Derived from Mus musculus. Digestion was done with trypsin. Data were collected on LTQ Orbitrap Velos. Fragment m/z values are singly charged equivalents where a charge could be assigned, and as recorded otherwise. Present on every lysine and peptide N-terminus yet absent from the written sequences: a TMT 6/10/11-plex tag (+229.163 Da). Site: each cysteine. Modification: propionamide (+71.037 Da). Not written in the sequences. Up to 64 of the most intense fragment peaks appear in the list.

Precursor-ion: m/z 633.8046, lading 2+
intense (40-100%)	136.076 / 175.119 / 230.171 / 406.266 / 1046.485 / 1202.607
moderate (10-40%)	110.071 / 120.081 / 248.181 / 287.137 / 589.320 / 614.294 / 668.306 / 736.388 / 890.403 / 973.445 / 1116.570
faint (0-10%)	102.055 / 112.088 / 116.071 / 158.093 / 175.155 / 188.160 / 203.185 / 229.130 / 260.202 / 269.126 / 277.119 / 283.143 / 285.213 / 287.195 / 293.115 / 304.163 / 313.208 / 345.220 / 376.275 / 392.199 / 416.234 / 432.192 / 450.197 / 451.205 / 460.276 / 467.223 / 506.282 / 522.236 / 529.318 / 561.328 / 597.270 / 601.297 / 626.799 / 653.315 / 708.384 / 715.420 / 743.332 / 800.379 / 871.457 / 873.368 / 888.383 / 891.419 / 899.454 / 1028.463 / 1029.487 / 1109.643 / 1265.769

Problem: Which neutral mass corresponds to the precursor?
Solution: Using (m/z − 1.00728) × 2, the mass is 1265.595 Da.

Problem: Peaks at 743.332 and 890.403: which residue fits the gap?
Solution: The separation is 147.071, consistent with phenylalanine (F) at residue mass 147.068.

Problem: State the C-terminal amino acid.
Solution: R, that is, arginine.

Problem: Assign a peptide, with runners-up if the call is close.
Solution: M(ox)FEFYER, 99%

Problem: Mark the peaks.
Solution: 102.055 -> imm(E), 112.088 -> imm(R-NH3), 120.081 -> imm(F), 136.076 -> imm(Y), 158.093 -> y_1-NH3, 175.119 -> y_1, 230.171 -> intact tag, 287.137 -> y_2-NH3, 304.163 -> y_2, 450.197 -> y_3-NH3, 460.276 -> b_2-CH4SO, 467.223 -> y_3, 589.320 -> b_3-CH4SO, 597.270 -> y_4-NH3, 614.294 -> y_4, 653.315 -> b_3, 736.388 -> b_4-CH4SO, 743.332 -> y_5, 800.379 -> b_4, 873.368 -> y_6-NH3, 890.403 -> y_6, 899.454 -> b_5-CH4SO

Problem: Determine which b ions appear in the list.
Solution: b3 and b4.